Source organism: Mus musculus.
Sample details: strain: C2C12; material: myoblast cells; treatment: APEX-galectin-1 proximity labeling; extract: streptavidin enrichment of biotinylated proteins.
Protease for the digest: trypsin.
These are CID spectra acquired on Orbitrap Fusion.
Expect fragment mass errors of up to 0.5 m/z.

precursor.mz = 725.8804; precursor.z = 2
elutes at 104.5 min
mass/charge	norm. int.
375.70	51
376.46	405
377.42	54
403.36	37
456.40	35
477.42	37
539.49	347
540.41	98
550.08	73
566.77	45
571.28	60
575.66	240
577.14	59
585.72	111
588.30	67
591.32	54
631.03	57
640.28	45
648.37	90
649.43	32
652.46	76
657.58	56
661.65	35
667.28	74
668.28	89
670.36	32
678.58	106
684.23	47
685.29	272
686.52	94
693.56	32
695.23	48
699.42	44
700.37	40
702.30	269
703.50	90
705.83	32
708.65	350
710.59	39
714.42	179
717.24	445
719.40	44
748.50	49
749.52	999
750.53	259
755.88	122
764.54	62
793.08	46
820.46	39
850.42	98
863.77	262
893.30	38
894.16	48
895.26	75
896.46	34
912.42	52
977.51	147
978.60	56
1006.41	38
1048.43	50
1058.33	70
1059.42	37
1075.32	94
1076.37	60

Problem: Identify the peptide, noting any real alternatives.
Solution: WDTANNPLYK(tmt)
Match confidence: almost certain

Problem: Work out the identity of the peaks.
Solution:
| m/z | ion |
|---|---|
| 376.46 | y1 |
| 377.42 | y1 isotope |
| 403.36 | b3 |
| 539.49 | y2 |
| 540.41 | y2 isotope |
| 571.28 | b5-NH3 |
| 575.66 | y8(2+) |
| 588.30 | b5 |
| 652.46 | y3 |
| 684.23 | b6-H2O |
| 685.29 | b6-NH3 |
| 702.30 | b6 |
| 703.50 | b6 isotope |
| 717.24 | p-H2O(2+) |
| 749.52 | y4 |
| 750.53 | y4 isotope |
| 863.77 | y5 |
| 912.42 | b8 |
| 977.51 | y6 |
| 978.60 | y6 isotope |
| 1075.32 | b9 |
| 1076.37 | b9 isotope |

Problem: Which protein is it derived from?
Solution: Integrin beta-3 (Itgb3, O54890), residues 764 to 773; number of other genes with the same peptide: 1.

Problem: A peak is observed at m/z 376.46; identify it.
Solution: That peak, m/z 376.46, is y1: the last residue (K), charge 1+.

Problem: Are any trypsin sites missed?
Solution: Zero.

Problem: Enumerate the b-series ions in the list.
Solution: b3, b5, b6, b8 and b9.